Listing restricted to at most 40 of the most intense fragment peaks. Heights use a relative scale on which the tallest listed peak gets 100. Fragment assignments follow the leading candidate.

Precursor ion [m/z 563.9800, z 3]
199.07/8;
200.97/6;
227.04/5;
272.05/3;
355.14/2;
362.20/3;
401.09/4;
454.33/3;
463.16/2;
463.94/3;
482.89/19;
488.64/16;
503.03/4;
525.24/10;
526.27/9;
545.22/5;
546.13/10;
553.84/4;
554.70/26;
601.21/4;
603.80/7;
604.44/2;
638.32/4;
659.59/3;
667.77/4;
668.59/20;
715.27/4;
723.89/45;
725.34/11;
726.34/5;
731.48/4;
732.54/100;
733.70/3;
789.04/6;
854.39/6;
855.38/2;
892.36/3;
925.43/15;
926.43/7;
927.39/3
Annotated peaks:
- y8++, 503.03
- y10++, 603.80
- y11++, 668.59
- y12++, 732.54
- y12+++, 488.64
- y13++, 789.04
- b2, 227.04
- b3, 355.14
- y3-NH3, 362.20
Top hit: LIQESDQHLK(+4.03)DVEK(+4.03), 0.75
Observed mass: 1688.918 Da

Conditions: The sample material stems from Homo sapiens. The sample: strain: Flp-In T-REx 293; material: cells; time: 3 h induction. The protease used was trypsin. Instrument used: LTQ Orbitrap Elite. Fragment m/z values are accurate only to about 0.5.